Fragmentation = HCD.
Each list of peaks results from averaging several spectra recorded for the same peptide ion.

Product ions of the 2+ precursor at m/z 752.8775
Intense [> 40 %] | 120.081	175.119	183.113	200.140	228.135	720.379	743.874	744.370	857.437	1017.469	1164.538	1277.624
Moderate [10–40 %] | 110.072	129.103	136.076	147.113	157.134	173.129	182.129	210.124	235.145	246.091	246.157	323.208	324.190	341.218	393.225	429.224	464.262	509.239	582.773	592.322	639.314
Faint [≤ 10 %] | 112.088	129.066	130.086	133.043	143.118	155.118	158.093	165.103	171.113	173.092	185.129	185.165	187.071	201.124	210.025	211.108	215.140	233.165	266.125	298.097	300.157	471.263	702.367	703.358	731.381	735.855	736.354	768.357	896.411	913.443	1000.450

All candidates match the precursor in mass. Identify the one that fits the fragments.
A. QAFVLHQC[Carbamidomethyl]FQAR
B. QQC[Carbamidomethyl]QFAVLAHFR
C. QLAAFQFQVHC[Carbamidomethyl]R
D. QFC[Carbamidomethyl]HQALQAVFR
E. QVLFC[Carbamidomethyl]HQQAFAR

Option: E; peptide: QVLFC[Carbamidomethyl]HQQAFAR. Match counts for b and y ions: 2 for A, 1 for B, 1 for C, 1 for D and 17 for E.

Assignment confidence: very high, 99%
Matched peaks: precursor-NH3^2+ at 744.370, a(2) at 200.140, imm(F) at 120.081, y(7) at 857.437, y(8) at 1017.469, y(1) at 175.119, y(6) at 720.379, y(9) at 1164.538, precursor-H2O^2+ at 743.874, b(2) at 228.135, y(10) at 1277.624, imm(H) at 110.072, b(2)-H2O at 210.124, y(5) at 592.322, y(10)^2+ at 639.314, b(3) at 341.218, y(4) at 464.262, y(2) at 246.157, y(8)^2+ at 509.239, y(9)^2+ at 582.773, y(7)^2+ at 429.224, b(3)-H2O at 323.208, b(3)-NH3 at 324.190, y(3) at 393.225, y(6)-NH3 at 703.358, imm(C(cam)) at 133.043, C[Carbamidomethyl]H internal at 298.097, y(1)-NH3 at 158.093, b(4)-NH3 at 471.263, y(8)-NH3 at 1000.450, b(7)-NH3 at 896.411, b(6)-NH3 at 768.357, imm(R-NH3) at 112.088, b(2)-NH3 at 211.108, b(7) at 913.443, HQ internal at 266.125